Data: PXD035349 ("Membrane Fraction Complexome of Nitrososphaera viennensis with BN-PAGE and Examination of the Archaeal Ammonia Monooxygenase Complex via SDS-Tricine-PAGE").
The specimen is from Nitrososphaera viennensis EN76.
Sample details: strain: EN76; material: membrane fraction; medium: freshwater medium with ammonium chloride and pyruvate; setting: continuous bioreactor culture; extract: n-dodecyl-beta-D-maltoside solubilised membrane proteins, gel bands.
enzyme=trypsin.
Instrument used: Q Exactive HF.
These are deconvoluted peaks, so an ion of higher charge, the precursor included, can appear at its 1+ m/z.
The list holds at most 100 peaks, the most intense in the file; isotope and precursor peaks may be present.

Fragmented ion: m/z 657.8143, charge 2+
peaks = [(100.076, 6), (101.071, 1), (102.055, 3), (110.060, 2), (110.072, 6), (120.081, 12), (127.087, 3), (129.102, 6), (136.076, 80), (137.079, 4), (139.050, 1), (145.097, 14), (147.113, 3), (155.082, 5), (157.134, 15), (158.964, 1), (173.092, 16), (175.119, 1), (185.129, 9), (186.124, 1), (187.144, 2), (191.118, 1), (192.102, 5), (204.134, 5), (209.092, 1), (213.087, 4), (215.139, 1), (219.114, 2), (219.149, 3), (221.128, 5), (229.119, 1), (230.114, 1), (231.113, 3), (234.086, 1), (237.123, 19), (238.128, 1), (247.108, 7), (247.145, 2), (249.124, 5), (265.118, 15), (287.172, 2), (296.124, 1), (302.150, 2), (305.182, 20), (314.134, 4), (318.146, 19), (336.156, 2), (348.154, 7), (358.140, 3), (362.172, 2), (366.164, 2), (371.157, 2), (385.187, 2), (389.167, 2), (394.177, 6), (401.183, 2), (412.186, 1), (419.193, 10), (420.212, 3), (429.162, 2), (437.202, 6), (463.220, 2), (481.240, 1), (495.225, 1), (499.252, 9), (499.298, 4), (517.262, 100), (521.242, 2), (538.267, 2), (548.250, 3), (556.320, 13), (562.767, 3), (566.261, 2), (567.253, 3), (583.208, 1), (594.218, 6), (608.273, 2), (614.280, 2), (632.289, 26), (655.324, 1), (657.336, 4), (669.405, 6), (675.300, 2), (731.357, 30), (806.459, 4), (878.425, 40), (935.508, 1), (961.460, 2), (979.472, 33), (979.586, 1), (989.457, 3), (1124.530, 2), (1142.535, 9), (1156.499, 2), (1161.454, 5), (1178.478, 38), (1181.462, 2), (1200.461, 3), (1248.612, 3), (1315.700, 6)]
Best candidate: ATYTFVDPDTGK - confident, 99%
Chemical formula: C59H87N13O21 | Monoisotopic mass: 1313.6139 Da | Error: +0.1 ppm | Explained intensity: 75% | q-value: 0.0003 | Organism: Nitrososphaera viennensis | Neutral mass: 1313.614 Da | Residues the ladder does not order: A1-T2
Explained peaks: 147.113 [y1 +K], 204.134 [y2 +G], 305.182 [y3 +T], 420.212 [y4 +D], 517.262 [y5 +P], 632.289 [y6 +D], 731.357 [y7 +V], 878.425 [y8 +F], 979.472 [y9 +T], 1142.535 [y10 +Y], 173.092 [b2 +AT], 336.156 [b3 +Y], 437.202 [b4 +T], 129.102 [y1-H2O], 186.124 [y2-H2O], 287.172 [y3-H2O], 499.252 [y5-H2O], 614.280 [y6-H2O], 961.460 [y9-H2O], 481.240 [y9-H2O(2+)], 1124.530 [y10-H2O], 562.767 [y10-H2O(2+)], 155.082 [b2-H2O], 318.146 [b3-H2O], 419.193 [b4-H2O], 566.261 [b5-H2O], 145.097 [a2], 213.087 [int(DP)], 219.149 [int(FV-CO)], 221.128 [int(TF-CO)], 231.113 [int(TF-H2O)], 237.123 [int(TY-CO)], 247.108 [int(TY-H2O)], 247.145 [int(FV)], 249.124 [int(TF)], 265.118 [int(TY)], 296.124 [int(PDT-H2O)], 314.134 [int(PDT)], 348.154 [int(TYT-H2O)], 362.172 [int(FVD)], 366.164 [int(TYT)], 371.157 [int(PDTG)], 394.177 [int(YTF-H2O)], 412.186 [int(YTF)], 429.162 [int(DPDT)], 463.220 [int(TFVD)], 120.081 [imm F], 136.076 [imm Y], 137.079 [imm Y 13C], 238.128 [int(TY-CO) 13C]